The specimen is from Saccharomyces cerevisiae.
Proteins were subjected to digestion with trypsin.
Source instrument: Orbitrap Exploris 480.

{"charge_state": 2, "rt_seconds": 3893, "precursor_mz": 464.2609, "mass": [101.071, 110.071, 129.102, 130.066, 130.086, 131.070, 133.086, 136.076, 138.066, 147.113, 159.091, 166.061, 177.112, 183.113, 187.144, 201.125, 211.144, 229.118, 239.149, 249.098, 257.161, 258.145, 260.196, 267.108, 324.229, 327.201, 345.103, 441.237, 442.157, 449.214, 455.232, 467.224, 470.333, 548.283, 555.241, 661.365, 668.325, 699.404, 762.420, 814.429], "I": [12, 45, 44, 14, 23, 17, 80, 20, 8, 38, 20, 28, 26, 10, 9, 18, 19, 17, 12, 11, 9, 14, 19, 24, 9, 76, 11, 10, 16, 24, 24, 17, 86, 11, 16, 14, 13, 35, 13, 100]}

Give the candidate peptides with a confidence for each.
1) IDNDPLIK	99%

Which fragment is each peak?
129.10 y1-H2O+, 130.09 y1-NH3+, 147.11 y1+, 201.13 a2+, 229.12 b2+, 260.20 y2+, 324.23 PLI internal, 345.10 DND internal, 442.16 DNDP internal, 470.33 y4+, 555.24 b5+, 668.33 b6+, 699.40 y6+, 814.43 y7+